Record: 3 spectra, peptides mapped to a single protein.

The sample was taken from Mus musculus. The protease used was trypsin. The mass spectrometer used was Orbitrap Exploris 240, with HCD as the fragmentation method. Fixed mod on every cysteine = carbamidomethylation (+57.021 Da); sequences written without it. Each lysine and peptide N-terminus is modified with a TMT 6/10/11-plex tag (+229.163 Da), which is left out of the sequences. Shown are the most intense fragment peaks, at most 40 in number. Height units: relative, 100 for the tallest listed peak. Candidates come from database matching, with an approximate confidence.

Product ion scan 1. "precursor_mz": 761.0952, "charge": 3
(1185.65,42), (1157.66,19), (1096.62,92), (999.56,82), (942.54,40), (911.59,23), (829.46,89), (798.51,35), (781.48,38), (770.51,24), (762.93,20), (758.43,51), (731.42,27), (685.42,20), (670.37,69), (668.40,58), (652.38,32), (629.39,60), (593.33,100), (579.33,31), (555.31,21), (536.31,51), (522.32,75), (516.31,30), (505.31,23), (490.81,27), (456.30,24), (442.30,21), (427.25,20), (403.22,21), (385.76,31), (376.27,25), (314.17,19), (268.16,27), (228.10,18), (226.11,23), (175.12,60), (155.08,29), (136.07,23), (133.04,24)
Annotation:
b7²⁺	593.33
y10	1096.62
y7	829.46
y9	999.56
b9²⁺	670.37
y1	175.12
y5	629.39
b3-NH3	668.40
y6	758.43
b6²⁺	536.31
b7	1185.65
y8	942.54
b4-NH3	781.48
b4	798.51
y4	516.31
internal PG	155.08
internal PGL	268.16
a4	770.51
C(cam) immonium	133.04
b5²⁺	456.30
b5	911.59
y3	403.22
b2-NH3	555.31
b3	685.42
internal LAEI	427.25
a7	1157.66
internal LAE	314.17
Top candidate: RWLLLCNPGLAEIIVER
Estimated confidence: 99%
Other possibilities: none found

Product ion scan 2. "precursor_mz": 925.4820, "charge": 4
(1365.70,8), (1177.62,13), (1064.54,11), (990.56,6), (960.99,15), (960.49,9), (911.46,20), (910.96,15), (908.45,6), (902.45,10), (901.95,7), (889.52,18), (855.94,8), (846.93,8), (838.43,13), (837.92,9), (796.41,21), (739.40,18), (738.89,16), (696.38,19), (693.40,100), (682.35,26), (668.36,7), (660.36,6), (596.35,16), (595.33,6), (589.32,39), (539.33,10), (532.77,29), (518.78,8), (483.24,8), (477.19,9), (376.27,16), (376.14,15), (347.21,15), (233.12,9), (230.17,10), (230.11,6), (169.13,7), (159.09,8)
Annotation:
y4	693.40
b9²⁺	589.32
b8²⁺	532.77
b10²⁺	682.35
b12²⁺	796.41
b14²⁺ 13C	911.46
b4	696.38
y6	889.52
b11²⁺ 13C	739.40
y1	376.27
b11²⁺	738.89
y3	596.35
internal PYD	376.14
y4²⁺	347.21
b15²⁺ 13C	960.99
b14²⁺	910.96
b9	1177.62
b13-H2O²⁺ 13C	838.43
b8	1064.54
cleaved tag	230.17
b14-H2O²⁺ 13C	902.45
y2	539.33
b13-H2O²⁺	837.92
internal PYDT	477.19
b15²⁺	960.49
b13²⁺	846.93
b7²⁺	483.24
W immonium	159.09
y10	1365.70
b14-H2O²⁺	901.95
internal TQ	230.11
b6	908.45
b3	595.33
y7	990.56
Top candidate: VEHTPDGVLWLDTQVVLAMPYDTPVPGYK
Estimated confidence: 99%
Other possibilities: none found

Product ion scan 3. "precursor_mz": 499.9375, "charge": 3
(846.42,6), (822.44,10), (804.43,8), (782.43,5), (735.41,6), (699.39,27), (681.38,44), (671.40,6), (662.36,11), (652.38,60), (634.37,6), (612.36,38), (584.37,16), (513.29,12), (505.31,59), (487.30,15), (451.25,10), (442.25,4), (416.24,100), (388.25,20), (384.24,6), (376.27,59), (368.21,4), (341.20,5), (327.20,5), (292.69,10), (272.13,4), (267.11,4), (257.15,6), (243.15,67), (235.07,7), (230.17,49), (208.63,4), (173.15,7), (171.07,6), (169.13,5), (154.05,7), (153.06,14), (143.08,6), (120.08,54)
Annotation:
b1	416.24
y3	652.38
y2	505.31
y1	376.27
F immonium	120.08
cleaved tag	230.17
b4-H2O	681.38
b3	612.36
b4	699.39
a1	388.25
a3	584.37
y2-H2O	487.30
b2	513.29
y5-CH4SO	822.44
internal SM[Oxidation]	235.07
y3-H2O	634.37
a4	671.40
b5	846.42
y4-CH4SO	735.41
b5-CH4SO	782.43
Top candidate: WPVSM[Oxidation]FEK
Estimated confidence: 99%
Other possibilities: none found

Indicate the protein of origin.
Glycogen phosphorylase, brain form (Pygb, Q8CI94).

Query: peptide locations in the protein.
VEHTPDGVLWLDTQVVLAMPYDTPVPGYK (207-235), WPVSMFEK (388-395), RWLLLCNPGLAEIIVER (491-507).

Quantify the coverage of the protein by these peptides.
Coverage = 54/843 residues = 6%.